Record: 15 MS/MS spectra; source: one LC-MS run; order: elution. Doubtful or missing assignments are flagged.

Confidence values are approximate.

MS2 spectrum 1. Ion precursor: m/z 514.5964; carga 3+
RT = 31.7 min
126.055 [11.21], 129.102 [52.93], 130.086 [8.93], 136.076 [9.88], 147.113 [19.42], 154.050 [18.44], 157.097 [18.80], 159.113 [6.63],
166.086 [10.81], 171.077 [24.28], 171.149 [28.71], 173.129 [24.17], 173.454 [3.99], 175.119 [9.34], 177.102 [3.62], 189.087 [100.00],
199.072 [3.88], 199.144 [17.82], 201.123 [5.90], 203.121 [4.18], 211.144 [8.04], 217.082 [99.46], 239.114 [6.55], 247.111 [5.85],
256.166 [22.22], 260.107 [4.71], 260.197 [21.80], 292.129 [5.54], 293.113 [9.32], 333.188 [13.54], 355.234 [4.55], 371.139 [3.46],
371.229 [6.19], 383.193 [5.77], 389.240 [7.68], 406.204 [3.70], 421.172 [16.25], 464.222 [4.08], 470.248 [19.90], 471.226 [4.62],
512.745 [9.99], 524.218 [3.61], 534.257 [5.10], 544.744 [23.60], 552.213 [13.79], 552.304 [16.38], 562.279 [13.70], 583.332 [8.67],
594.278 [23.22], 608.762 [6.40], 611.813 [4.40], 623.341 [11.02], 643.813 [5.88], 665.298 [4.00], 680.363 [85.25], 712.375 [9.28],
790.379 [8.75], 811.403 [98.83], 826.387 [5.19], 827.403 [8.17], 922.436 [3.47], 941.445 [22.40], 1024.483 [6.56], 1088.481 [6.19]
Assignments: 175.119: y(1) +R, 333.188: y(3) +SA, 470.248: y(4) +H, 583.332: y(5) +I, 712.375: y(6) +E, 827.403: y(7) +D, 941.445: y(8) +N, 471.226: y(8)++, 1088.481: y(9) +M[+15.9949], 544.744: y(9)++, 594.278: y(10)++ +V, 643.813: y(11)++ +V, 157.097: b(2) +GV, 256.166: b(3) +V, 355.234: b(4) +V, 1024.483: y(9)-CH4SO, 512.745: y(9)-CH4SO++, 562.279: y(10)-CH4SO++, 611.813: y(11)-CH4SO++, 129.102: a(2)
Sequence: GVVVVM[+15.9949]NDEIHSAR
Estimated confidence: 99%

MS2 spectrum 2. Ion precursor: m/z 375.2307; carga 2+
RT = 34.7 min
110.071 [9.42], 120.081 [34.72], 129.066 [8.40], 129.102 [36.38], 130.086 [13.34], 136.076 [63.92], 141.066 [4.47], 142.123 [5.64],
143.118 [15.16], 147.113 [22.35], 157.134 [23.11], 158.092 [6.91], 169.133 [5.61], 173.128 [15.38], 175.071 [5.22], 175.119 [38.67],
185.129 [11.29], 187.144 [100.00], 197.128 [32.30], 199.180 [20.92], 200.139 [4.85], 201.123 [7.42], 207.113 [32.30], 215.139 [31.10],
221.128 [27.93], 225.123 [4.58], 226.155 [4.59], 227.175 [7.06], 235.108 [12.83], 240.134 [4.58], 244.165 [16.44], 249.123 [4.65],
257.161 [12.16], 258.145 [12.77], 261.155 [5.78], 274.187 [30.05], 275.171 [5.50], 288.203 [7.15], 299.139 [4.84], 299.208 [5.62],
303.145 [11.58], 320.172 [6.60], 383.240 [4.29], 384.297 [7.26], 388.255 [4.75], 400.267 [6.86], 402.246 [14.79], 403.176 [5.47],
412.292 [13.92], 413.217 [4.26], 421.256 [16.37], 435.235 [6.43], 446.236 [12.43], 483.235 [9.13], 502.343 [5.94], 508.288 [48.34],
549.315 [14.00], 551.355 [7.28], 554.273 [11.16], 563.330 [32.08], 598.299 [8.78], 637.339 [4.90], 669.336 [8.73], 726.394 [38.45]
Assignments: none
Sequence: no reliable match

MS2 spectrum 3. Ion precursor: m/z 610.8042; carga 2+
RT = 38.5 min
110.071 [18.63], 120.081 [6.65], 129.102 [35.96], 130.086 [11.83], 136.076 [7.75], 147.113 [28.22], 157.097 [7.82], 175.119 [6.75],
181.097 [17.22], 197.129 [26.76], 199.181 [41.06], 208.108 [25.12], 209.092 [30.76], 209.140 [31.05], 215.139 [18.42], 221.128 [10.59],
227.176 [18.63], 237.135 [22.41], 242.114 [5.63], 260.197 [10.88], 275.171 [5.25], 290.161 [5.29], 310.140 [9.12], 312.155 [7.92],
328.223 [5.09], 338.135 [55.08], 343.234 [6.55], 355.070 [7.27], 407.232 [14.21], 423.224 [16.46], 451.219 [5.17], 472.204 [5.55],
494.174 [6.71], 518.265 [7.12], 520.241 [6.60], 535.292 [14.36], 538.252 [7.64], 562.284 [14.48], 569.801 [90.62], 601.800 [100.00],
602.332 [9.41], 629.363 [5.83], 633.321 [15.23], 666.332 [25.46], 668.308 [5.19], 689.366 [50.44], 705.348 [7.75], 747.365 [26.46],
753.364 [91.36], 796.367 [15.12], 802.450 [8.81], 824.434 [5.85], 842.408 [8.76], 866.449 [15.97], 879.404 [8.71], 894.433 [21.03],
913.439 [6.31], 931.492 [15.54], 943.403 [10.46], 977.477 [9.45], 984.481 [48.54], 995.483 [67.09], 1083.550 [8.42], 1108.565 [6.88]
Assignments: 147.113: y(1) +K, 260.197: y(2) +L, 407.232: y(3) +M[+15.9949], 535.292: y(4) +Q, 666.332: y(5) +M, 753.364: y(6) +S, 866.449: y(7) +I, 995.483: y(8) +E, 129.102: y(1)-H2O, 130.086: y(1)-NH3, 343.234: y(3)-CH4SO, 518.265: y(4)-NH3, 602.332: y(5)-CH4SO, 689.366: y(6)-CH4SO, 802.450: y(7)-CH4SO, 931.492: y(8)-CH4SO, 977.477: y(8)-H2O, 208.108: b(2)-H2O, 209.092: b(2)-NH3, 338.135: b(3)-NH3, 451.219: b(4)-NH3, 538.252: b(5)-NH3, 668.308: b(6)-H2O, 796.367: b(7)-H2O, 943.403: b(8)-H2O, 601.800: precursor-H2O++, 494.174: internal-SMQM[+15.9949]
Sequence: QPEISMQM[+15.9949]LK
Estimated confidence: 99%

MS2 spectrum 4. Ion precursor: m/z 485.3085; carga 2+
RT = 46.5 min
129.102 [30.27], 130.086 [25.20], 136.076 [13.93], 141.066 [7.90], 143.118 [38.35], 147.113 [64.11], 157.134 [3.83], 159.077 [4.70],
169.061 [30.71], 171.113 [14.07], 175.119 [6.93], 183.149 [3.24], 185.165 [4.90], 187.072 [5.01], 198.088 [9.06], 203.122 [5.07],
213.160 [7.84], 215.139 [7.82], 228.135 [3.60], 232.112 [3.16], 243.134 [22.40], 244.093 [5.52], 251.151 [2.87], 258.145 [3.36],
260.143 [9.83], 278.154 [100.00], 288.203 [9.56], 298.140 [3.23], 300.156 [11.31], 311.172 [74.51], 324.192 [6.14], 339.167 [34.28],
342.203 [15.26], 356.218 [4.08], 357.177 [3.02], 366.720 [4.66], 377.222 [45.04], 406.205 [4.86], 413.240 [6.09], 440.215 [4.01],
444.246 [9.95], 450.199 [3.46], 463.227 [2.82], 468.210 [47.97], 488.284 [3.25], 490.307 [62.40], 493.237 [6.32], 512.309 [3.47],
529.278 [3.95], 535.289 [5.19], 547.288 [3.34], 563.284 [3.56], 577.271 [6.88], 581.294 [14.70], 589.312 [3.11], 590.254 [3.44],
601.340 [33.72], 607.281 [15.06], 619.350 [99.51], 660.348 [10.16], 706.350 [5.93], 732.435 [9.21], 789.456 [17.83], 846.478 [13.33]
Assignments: none
Sequence: no reliable match

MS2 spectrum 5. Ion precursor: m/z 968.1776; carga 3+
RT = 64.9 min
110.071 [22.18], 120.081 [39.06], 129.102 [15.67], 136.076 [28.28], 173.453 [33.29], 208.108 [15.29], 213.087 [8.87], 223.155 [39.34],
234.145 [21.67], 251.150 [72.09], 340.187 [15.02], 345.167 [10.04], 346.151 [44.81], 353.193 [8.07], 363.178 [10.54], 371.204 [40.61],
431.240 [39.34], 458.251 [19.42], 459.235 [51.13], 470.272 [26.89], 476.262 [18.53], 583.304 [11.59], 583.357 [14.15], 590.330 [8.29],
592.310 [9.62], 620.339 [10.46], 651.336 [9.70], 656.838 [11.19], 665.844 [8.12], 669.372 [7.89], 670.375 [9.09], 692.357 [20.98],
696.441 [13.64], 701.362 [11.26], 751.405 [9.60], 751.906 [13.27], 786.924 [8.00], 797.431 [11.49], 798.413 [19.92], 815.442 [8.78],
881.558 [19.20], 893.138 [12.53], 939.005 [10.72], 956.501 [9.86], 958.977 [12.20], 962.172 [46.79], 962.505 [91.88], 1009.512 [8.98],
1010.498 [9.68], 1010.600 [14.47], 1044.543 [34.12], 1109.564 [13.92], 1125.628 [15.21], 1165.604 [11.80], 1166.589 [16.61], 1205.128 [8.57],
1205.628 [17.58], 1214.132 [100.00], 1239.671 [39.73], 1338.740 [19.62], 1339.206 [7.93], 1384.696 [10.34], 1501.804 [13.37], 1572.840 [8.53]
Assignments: 234.145: y(2) +SK, 371.204: y(3) +H, 470.272: y(4) +V, 583.357: y(5) +I, 696.441: y(6) +L, 881.558: y(8) +GK, 1010.600: y(9) +E, 1125.628: y(10) +D, 1239.671: y(11) +N, 620.339: y(11)++, 1338.740: y(12) +V, 1501.804: y(13) +Y, 751.405: y(13)++, 1572.840: y(14) +A, 786.924: y(14)++, 1044.543: y(19)++, 1165.604: y(21)++ +LE, 1214.132: y(22)++ +P, 1339.206: y(24)++ +HL, 893.138: y(24)+++, 363.178: b(3) +QPH, 476.262: b(4) +L, 815.442: b(7) +PLE, 592.310: b(11)++, 665.844: b(12)++ +F, 701.362: b(13)++ +A, 129.102: y(1)-H2O, 353.193: y(3)-H2O, 1205.128: y(22)-H2O++, 1205.628: y(22)-NH3++, 208.108: b(2)-H2O, 345.167: b(3)-H2O, 346.151: b(3)-NH3, 458.251: b(4)-H2O, 459.235: b(4)-NH3, 669.372: b(6)-NH3, 797.431: b(7)-H2O, 798.413: b(7)-NH3, 1009.512: b(9)-H2O, 1010.498: b(9)-NH3, 1109.564: b(10)-NH3, 1166.589: b(11)-NH3, 583.304: b(11)-H2O++, 656.838: b(12)-H2O++, 1384.696: b(13)-NH3, 692.357: b(13)-H2O++, 962.172: precursor-H2O+++, 962.505: precursor-NH3+++, 213.087: internal-PD, 223.155: internal-HL-CO, 251.150: internal-HL, 340.187: internal-PLE, 651.336: internal-PLEPDV, 110.071: H immonium, 120.081: F immonium, 136.076: Y immonium, 751.906: y(13)++ isotope
Sequence: QPHLPLEPDVGFAYVNDEGKLIVHSK
Estimated confidence: 99%

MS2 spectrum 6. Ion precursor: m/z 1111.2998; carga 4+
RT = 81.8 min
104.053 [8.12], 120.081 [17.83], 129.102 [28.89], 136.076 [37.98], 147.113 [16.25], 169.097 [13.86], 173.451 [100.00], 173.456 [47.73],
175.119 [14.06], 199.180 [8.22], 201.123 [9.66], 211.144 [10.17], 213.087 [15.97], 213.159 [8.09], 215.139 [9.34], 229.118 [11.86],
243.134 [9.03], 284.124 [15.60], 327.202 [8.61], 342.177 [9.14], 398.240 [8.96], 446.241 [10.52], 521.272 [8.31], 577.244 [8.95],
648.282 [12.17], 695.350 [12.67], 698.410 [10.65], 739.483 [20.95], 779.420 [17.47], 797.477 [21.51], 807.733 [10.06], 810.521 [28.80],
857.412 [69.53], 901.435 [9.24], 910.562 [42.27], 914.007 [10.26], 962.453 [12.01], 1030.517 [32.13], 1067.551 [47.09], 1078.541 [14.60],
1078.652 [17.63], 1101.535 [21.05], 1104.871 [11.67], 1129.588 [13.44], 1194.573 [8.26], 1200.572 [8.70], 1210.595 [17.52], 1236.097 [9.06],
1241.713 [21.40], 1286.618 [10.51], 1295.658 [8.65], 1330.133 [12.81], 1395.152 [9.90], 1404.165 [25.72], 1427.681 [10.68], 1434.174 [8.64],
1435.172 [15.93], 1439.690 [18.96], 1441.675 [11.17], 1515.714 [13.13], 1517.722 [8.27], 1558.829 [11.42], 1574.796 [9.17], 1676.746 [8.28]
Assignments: 147.113: y(1) +K, 1574.796: y(14), 1435.172: y(26)++, 698.410: b(6), 797.477: b(7) +V, 910.562: b(8) +L, 1078.652: b(10) +PA, 1241.713: b(11) +Y, 129.102: y(1)-H2O, 211.144: b(2)-NH3, 1236.097: b(23)-H2O++, 284.124: internal-APD, 104.053: M immonium, 120.081: F immonium, 136.076: Y immonium
Sequence: VKVELEVLPAYM[+15.9949]NAPDAM[+15.9949]ADDAIEIHPGTPNVYFTNHISK
Estimated confidence: 60%

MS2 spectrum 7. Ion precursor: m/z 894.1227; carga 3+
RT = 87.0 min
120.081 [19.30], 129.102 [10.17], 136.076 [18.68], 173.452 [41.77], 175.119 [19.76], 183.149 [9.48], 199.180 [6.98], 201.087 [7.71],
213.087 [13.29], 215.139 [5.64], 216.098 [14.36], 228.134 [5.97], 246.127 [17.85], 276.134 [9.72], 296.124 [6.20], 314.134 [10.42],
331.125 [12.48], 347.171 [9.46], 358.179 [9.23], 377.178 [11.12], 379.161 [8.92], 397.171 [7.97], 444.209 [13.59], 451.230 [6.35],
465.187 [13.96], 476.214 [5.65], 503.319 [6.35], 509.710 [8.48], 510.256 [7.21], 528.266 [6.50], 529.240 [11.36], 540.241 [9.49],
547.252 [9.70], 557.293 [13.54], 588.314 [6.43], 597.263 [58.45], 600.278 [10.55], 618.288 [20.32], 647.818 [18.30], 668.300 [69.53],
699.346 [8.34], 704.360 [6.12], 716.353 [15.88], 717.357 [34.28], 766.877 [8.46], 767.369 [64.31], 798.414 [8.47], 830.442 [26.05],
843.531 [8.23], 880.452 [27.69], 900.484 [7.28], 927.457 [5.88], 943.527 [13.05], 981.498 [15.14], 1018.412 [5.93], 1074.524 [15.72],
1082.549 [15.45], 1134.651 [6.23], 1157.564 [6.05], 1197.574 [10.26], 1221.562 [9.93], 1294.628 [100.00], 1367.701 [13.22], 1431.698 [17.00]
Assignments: 175.119: y(1) +R, 377.178: y(3) +SD, 540.241: y(4) +Y, 597.263: y(5) +G, 668.300: y(6) +A, 767.369: y(7) +V, 880.452: y(8) +L, 981.498: y(9) +T, 1082.549: y(10) +T, 1197.574: y(11) +D, 1294.628: y(12) +P, 647.818: y(12)++, 704.360: y(13)++ +L, 201.087: b(2) +EA, 476.214: b(4) +FQ, 547.252: b(5) +A, 618.288: b(6) +A, 717.357: b(7) +V, 830.442: b(8) +L, 943.527: b(9) +I, 529.240: b(5)-H2O, 600.278: b(6)-H2O, 699.346: b(7)-H2O, 213.087: internal-PD, 215.139: internal-TL, 216.098: internal-NT, 228.134: internal-IN, 276.134: internal-FQ, 296.124: internal-PDT-H2O, 314.134: internal-PDT, 331.125: internal-NTD, 347.171: internal-AFQ, 379.161: internal-AGYS, 444.209: internal-INTD, 528.266: internal-PDTTL, 120.081: F immonium, 136.076: Y immonium
Sequence: EAFQAAVLINTDLPDTTLVAGYSDR
Estimated confidence: 99%

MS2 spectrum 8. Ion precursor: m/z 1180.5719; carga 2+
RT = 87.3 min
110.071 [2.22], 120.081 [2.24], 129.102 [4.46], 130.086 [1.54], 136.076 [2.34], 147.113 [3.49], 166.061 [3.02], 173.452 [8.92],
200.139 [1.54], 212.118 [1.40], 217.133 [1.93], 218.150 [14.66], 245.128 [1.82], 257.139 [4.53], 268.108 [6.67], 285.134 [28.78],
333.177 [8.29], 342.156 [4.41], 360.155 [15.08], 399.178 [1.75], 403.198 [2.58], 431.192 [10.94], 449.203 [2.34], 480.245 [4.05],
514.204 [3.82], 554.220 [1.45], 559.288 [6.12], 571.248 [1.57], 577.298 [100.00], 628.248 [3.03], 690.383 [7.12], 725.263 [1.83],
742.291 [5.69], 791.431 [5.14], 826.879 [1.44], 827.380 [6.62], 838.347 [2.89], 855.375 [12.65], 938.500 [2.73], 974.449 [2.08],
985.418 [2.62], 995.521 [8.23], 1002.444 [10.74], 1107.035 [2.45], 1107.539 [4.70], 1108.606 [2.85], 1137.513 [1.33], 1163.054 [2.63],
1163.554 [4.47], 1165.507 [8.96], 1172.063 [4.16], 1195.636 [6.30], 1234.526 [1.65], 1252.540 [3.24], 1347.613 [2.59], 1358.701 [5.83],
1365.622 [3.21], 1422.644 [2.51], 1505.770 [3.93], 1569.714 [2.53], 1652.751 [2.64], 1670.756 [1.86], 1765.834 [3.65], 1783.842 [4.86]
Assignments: 147.113: y(1) +K, 218.150: y(2) +A, 333.177: y(3) +D, 480.245: y(4) +F, 577.298: y(5) +P, 690.383: y(6) +I, 791.431: y(7) +T, 938.500: y(8) +F, 995.521: y(9) +G, 1108.606: y(10) +L, 1195.636: y(11) +S, 1358.701: y(12) +Y, 1505.770: y(13) +F, 1107.035: y(20)++, 285.134: b(2) +FH, 342.156: b(3) +G, 399.178: b(4) +G, 514.204: b(5) +D, 628.248: b(6) +N, 742.291: b(7) +N, 855.375: b(8) +L, 1002.444: b(9) +F, 1165.507: b(10) +Y, 1252.540: b(11) +S, 1365.622: b(12) +L, 1422.644: b(13) +G, 1569.714: b(14) +F, 1670.756: b(15) +T, 1783.842: b(16) +I, 129.102: y(1)-H2O, 130.086: y(1)-NH3, 200.139: y(2)-H2O, 559.288: y(5)-H2O, 725.263: b(7)-NH3, 838.347: b(8)-NH3, 985.418: b(9)-NH3, 1234.526: b(11)-H2O, 1347.613: b(12)-H2O, 1652.751: b(15)-H2O, 826.879: b(15)-H2O++, 1765.834: b(16)-H2O, 257.139: a(2), 827.380: a(8), 974.449: a(9), 1137.513: a(10), 1172.063: precursor-NH3++, 217.133: internal-PF-CO, 245.128: internal-PF, 360.155: internal-PFD, 431.192: internal-PFDA, 110.071: H immonium, 120.081: F immonium, 136.076: Y immonium, 1107.539: y(20)++ isotope
Sequence: FHGGDNNLFYSLGFTIPFDAK
Estimated confidence: 99%

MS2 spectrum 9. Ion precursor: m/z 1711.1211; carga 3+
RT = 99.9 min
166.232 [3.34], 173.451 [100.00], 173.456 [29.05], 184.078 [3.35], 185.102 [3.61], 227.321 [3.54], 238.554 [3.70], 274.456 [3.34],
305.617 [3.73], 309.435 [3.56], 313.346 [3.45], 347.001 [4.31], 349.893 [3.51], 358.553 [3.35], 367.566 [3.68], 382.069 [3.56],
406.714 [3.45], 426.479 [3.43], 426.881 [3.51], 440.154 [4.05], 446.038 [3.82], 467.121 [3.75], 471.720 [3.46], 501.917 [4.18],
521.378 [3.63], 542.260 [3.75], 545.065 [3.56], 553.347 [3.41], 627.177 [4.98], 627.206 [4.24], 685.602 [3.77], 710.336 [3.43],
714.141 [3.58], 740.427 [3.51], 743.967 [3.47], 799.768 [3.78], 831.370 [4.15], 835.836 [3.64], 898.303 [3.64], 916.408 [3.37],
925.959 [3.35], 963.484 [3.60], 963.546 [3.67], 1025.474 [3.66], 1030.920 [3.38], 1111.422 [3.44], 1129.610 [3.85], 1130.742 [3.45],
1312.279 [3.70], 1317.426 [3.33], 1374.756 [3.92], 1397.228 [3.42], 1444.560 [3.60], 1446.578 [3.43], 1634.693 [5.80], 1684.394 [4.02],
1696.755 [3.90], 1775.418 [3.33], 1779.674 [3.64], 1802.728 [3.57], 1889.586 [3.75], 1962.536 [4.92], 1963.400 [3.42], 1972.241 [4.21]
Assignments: none
Sequence: no reliable match

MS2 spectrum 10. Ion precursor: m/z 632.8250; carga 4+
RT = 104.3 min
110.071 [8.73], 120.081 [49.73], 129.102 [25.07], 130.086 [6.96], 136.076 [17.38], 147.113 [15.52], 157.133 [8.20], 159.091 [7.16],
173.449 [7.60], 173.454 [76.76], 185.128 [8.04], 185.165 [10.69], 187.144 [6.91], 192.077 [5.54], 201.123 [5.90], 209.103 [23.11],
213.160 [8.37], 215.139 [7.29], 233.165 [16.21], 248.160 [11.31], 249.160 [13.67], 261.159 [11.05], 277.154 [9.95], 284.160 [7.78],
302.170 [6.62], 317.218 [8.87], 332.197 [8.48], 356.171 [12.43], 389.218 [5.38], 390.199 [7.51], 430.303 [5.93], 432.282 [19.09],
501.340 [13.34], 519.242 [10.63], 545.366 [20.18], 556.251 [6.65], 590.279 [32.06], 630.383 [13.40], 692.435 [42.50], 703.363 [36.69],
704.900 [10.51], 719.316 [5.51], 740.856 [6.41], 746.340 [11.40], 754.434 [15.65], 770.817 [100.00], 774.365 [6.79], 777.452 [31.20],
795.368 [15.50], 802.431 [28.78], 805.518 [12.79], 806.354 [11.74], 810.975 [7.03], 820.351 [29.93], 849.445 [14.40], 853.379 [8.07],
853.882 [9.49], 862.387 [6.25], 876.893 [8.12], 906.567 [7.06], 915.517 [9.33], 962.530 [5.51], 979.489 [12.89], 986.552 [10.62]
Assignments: 147.113: y(1) +K, 248.160: y(2) +T, 432.282: y(4) +AL, 545.366: y(5) +I, 692.435: y(6) +F, 805.518: y(7) +L, 906.567: y(8) +T, 209.103: b(2) +AH, 356.171: b(3) +F, 556.251: b(5) +AE, 719.316: b(6) +Y, 746.340: b(13)++, 862.387: b(15)++ +MT, 129.102: y(1)-H2O, 130.086: y(1)-NH3, 853.379: b(15)-H2O++, 332.197: internal-FIA, 110.071: H immonium, 120.081: F immonium, 136.076: Y immonium, 853.882: b(15)-H2O++ isotope
Sequence: AHFAEYKLEETDGMTLFIALTK
Estimated confidence: 99%

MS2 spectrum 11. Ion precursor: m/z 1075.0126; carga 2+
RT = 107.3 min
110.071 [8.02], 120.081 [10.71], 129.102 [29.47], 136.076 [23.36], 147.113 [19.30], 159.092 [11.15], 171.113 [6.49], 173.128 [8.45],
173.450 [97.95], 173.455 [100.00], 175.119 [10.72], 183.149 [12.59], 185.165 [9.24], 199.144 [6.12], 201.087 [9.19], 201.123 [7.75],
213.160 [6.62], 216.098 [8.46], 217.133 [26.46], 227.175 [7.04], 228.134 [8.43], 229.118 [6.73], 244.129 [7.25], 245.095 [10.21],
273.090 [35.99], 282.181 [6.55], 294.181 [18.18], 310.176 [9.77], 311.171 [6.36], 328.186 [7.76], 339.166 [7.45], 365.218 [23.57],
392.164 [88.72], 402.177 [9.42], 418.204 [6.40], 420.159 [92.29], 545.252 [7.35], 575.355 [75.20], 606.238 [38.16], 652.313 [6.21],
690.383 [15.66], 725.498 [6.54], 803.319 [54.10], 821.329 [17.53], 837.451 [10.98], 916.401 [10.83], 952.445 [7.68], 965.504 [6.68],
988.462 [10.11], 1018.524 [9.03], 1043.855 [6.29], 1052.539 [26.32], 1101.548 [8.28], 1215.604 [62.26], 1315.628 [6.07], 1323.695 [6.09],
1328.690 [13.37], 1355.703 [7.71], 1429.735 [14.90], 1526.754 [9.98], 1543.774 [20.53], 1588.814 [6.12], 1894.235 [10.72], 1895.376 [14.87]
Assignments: none
Sequence: not identified

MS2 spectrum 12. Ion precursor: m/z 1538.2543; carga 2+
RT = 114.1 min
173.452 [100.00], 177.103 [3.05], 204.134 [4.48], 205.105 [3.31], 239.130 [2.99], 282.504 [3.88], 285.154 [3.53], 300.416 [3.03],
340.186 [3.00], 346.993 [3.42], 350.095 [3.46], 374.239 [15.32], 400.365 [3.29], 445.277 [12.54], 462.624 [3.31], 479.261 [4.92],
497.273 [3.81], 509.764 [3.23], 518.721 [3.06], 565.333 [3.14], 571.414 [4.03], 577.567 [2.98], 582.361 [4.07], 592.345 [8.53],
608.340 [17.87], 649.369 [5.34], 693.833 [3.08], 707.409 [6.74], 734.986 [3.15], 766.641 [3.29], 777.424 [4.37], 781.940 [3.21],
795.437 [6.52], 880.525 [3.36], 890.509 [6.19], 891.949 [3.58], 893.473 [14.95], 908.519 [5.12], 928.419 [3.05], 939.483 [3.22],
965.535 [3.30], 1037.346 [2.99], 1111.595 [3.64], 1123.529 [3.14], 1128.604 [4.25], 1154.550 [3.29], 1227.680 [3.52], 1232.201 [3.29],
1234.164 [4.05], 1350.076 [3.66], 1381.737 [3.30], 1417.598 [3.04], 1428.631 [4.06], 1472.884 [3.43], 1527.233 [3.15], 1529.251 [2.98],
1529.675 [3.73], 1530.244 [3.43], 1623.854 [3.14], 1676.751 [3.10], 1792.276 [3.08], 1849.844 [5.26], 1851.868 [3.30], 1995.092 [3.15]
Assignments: 204.134: y(2) +GK, 374.239: y(4) +GL, 445.277: y(5) +A, 608.340: y(6) +Y, 707.409: y(7) +V, 893.473: y(9) +GE, 1123.529: y(11) +DD, 1428.631: y(14) +SSM, 1529.675: y(15) +T, 1676.751: y(16) +F, 497.273: b(6), 795.437: b(9) +LGQ, 908.519: b(10) +L, 965.535: b(11) +G, 1128.604: b(12) +Y, 1227.680: b(13) +V, 479.261: b(6)-H2O, 592.345: b(7)-H2O, 649.369: b(8)-H2O, 777.424: b(9)-H2O, 890.509: b(10)-H2O, 1381.737: b(15)-H2O, 880.525: a(10), 1529.251: precursor-H2O++
Sequence: ATGPLGLGQLGYVTAFTSSMDDGEVYAGLGK
Estimated confidence: 99%

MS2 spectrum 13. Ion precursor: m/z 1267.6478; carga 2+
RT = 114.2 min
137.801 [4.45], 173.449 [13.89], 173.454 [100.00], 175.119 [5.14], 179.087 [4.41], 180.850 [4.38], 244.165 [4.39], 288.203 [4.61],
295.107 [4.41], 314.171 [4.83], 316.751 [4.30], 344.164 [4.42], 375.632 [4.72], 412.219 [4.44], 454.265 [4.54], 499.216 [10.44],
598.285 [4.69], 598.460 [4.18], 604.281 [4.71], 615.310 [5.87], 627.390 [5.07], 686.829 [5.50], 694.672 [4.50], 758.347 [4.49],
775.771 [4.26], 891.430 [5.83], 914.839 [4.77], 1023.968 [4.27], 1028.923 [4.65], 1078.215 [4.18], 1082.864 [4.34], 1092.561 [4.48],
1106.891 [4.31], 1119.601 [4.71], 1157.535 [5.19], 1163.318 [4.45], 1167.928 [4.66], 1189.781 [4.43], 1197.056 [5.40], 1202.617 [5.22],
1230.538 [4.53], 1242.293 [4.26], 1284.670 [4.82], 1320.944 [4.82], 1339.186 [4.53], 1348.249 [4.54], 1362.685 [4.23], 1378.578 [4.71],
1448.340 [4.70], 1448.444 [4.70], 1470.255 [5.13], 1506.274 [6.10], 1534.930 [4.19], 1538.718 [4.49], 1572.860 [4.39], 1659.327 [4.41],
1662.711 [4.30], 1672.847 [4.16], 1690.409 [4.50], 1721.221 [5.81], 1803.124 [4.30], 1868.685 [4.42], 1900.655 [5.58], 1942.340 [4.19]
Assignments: none
Sequence: not identified

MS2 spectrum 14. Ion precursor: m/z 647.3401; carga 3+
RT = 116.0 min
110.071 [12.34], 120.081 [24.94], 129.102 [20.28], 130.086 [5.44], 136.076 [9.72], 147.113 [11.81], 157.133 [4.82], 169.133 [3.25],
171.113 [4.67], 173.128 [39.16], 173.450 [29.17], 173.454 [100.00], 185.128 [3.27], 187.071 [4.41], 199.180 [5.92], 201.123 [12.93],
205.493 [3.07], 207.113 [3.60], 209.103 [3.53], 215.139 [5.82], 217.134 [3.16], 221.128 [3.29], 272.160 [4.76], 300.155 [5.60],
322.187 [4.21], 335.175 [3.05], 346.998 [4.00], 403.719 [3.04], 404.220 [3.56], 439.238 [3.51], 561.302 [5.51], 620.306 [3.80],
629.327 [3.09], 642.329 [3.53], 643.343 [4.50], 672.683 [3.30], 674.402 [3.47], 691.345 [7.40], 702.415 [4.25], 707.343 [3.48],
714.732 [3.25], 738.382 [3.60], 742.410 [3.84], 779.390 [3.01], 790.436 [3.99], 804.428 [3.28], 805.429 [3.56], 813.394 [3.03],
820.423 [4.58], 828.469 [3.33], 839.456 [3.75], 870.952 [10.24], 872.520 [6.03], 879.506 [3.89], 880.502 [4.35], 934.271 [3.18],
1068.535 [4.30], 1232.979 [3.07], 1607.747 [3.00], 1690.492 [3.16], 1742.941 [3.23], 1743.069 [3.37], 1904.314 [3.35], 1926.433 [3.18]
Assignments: none
Sequence: not identified

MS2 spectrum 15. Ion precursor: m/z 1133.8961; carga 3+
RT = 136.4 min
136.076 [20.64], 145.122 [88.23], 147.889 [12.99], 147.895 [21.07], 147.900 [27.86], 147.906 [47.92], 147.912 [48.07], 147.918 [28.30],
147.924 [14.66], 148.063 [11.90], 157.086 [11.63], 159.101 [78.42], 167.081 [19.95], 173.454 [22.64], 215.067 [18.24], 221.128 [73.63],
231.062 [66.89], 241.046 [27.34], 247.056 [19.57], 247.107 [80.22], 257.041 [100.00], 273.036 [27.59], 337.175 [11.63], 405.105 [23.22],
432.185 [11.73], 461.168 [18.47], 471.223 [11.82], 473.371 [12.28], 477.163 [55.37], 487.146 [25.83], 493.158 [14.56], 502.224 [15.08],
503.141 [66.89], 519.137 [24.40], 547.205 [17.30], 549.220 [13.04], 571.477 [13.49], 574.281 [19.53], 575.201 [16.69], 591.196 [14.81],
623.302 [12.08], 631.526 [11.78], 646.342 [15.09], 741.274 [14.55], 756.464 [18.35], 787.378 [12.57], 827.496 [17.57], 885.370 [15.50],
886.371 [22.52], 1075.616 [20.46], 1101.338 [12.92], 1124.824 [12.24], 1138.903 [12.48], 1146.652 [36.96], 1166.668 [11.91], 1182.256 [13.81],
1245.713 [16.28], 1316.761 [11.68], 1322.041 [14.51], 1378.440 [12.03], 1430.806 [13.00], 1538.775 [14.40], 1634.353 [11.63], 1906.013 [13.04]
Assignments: 756.464: y(8), 827.496: y(9) +A, 1075.616: y(11) +FT, 1146.652: y(12) +A, 1245.713: y(13) +V, 1316.761: y(14) +A, 1430.806: y(16) +GG, 623.302: b(6), 136.076: Y immonium
Sequence: TAYTSVSSDDNVILGM[+15.9949]GNGAGGAVAFTAPLIAGASK
Estimated confidence: 60%

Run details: The study's record names Sulfurospirillum multivorans and Sulfurospirillum cavolei NBRC 109482. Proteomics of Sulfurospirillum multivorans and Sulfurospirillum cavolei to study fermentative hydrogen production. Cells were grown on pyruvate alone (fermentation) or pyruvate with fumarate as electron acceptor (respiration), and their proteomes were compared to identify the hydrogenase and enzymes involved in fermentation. Cells lysed by bead mill; crude extract run briefly into SDS gel, band excised, reduced, alkylated, trypsin digested, ZipTip desalted; nano-LC C18 90 min gradient, Orbitrap Fusion DDA with HCD. Experimental condition: material: cells; extract: crude extract, short SDS gel cleanup. Proteolytic enzyme: trypsin. The fragmentation method was HCD, and the measurements were made on Orbitrap Fusion.